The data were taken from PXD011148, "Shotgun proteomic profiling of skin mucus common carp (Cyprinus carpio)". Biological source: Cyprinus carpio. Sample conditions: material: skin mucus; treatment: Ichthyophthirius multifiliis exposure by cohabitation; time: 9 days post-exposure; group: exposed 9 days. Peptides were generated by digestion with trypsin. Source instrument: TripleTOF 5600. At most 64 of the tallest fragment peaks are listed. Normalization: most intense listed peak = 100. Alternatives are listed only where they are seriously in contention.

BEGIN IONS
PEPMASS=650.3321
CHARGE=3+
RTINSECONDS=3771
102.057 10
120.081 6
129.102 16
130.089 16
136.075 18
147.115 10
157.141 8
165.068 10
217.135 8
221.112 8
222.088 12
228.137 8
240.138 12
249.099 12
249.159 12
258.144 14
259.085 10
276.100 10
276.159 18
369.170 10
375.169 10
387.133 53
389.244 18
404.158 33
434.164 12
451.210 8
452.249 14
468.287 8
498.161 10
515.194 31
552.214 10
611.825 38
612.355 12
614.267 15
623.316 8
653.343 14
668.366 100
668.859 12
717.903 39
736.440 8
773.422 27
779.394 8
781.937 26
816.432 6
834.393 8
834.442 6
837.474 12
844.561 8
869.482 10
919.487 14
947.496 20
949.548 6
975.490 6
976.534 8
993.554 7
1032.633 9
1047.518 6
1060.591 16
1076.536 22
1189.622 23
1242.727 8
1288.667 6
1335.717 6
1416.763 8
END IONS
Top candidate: [-17.0265]-QQM[+15.9949]QVLNDRLATYLEK (0.99)
Precursor mass error: +1.1 ppm
Backbone bonds with an ion: 11 of 15
Precursor neutral mass: 1947.974 Da
Order taken from the database: Q2-M3, N7-D8, L10-A11, T12-Y13
Fragment matches: 147.115 -> y1 +K, 276.159 -> y2 +E, 389.244 -> y3 +L, 653.343 -> y5 +TY, 837.474 -> y7 +LA, 993.554 -> y8 +R, 611.825 -> y10^2 +ND, 1335.717 -> y11 +L, 668.366 -> y11^2, 717.903 -> y12^2 +V, 781.937 -> y13^2 +Q, 919.487 -> y15^2 +QM[+15.9949], 387.133 -> b3 +[-17.0265]-QQM[+15.9949], 515.194 -> b4 +Q, 614.267 -> b5 +V, 129.102 -> y1-18, 130.089 -> y1-17, 258.144 -> y2-18, 976.534 -> y8-17, 1416.763 -> y12-18, 773.422 -> y13-17^2, 222.088 -> b2-18, 498.161 -> b4-17, 276.100 -> int QM[+15.9949], 375.169 -> int M[+15.9949]QV, 404.158 -> int QM[+15.9949]Q, 102.057 -> immonium E, 136.075 -> immonium Y